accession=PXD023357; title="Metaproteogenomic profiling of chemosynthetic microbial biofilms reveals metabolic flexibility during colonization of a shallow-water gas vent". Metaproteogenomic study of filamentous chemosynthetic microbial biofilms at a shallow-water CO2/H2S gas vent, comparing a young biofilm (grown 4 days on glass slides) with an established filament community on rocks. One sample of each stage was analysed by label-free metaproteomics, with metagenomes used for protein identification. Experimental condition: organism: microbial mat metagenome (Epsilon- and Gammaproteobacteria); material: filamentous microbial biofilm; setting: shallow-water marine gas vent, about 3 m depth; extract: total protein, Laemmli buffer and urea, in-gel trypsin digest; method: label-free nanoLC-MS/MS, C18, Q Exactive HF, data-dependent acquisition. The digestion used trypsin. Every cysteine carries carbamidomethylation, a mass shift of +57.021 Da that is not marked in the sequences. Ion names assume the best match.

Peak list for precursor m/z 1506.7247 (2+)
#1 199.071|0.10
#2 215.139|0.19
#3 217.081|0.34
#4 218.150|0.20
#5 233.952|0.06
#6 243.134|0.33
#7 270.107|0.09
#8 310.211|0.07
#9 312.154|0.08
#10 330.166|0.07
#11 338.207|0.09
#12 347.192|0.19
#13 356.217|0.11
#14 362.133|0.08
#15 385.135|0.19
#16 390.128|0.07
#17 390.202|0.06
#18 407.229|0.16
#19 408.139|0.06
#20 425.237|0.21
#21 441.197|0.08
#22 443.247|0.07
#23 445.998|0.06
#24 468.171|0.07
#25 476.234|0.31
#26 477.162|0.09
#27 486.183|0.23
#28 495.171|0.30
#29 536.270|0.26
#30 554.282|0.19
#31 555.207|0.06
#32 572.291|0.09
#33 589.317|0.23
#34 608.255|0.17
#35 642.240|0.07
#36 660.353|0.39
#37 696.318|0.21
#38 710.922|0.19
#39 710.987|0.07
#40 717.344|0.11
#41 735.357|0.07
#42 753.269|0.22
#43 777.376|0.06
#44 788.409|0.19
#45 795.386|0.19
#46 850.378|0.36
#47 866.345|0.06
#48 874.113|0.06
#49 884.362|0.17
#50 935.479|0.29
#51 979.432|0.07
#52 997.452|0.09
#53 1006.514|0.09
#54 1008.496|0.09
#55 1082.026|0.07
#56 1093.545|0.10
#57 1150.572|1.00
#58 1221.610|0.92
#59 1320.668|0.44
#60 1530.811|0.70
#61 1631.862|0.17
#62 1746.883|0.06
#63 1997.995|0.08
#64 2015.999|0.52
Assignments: 218.150 = y(2) +AK, 347.192 = y(3) +E, 476.234 = y(4) +E, 589.317 = y(5) +L, 660.353 = y(6) +A, 788.409 = y(7) +Q, 935.479 = y(8) +F, 1006.514 = y(9) +A, 1093.545 = y(10) +S, 1150.572 = y(11) +G, 1221.610 = y(12) +A, 1320.668 = y(13) +V, 1530.811 = y(15) +PI, 1631.862 = y(16) +T, 1746.883 = y(17) +D, 2015.999 = y(20) +PGD, 1008.496 = y(20)++, 1082.026 = y(21)++ +F, 243.134 = b(2) +EL, 356.217 = b(3) +L, 443.247 = b(4) +S, 572.291 = b(5) +E, 735.357 = b(6) +Y, 850.378 = b(7) +D, 997.452 = b(8) +F, 330.166 = y(3)-NH3, 1997.995 = y(20)-H2O, 338.207 = b(3)-H2O, 425.237 = b(4)-H2O, 554.282 = b(5)-H2O, 717.344 = b(6)-H2O, 979.432 = b(8)-H2O, 215.139 = a(2), 199.071 = internal SE-H2O, 217.081 = internal SE, 270.107 = internal PGD, 310.211 = internal PIV, 385.135 = internal PGDD, 390.128 = internal EYD-H2O, 408.139 = internal EYD, 486.183 = internal PGDDT, 495.171 = internal SEYD, 555.207 = internal EYDF
First choice: ELLSEYDFPGDDTPIVAGSAFQALEEAK
Conf.: secure
Close rivals: -
Elemental formula: C135H202N30O48 | Monoisotopic mass: 3011.4288 Da | Error: +2.0 ppm | Matched intensity: 80% | Backbone bonds with an ion: 22 of 27 | Precursor neutral mass: 3011.435 Da | Stretches of unproven order: E1-L2, P9-D11, P14-I15, A27-K28